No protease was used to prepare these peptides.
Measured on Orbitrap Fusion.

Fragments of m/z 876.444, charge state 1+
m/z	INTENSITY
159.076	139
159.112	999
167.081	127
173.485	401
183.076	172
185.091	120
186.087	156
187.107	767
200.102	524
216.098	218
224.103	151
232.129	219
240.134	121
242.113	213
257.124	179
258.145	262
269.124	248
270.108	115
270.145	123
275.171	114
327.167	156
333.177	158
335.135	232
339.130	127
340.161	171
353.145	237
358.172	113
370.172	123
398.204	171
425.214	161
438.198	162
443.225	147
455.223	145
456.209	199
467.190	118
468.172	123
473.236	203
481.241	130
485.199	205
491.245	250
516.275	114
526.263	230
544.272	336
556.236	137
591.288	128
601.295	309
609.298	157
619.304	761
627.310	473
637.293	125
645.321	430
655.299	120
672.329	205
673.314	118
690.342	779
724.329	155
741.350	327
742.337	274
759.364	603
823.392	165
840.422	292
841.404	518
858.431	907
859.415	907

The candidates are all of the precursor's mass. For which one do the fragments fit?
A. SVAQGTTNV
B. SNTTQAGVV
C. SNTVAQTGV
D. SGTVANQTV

A, peptide SVAQGTTNV. Matches (b and y ions) = 11 for A, 1 for B, 3 for C and 1 for D.

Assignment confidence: firm, 99%
What each peak is:
159.112 a(2)+
858.431 precursor-H2O+
859.415 precursor-NH3+
690.342 y(7)+
187.107 b(2)+
619.304 y(6)+
759.364 b(8)+
200.102 internal AQ
627.310 b(7)-H2O+
645.321 b(7)+
544.272 b(6)+
741.350 b(8)-H2O+
601.295 y(6)-H2O+
742.337 b(8)-NH3+
258.145 b(3)+
491.245 y(5)+
526.263 b(6)-H2O+
232.129 y(2)+
216.098 internal TN
672.329 y(7)-H2O+
473.236 y(5)-H2O+
257.124 internal AQG
425.214 b(5)-H2O+
333.177 y(3)+
186.087 internal QG
443.225 b(5)+
159.076 internal GT
673.314 y(7)-NH3+
516.275 a(6)+
358.172 internal AQGT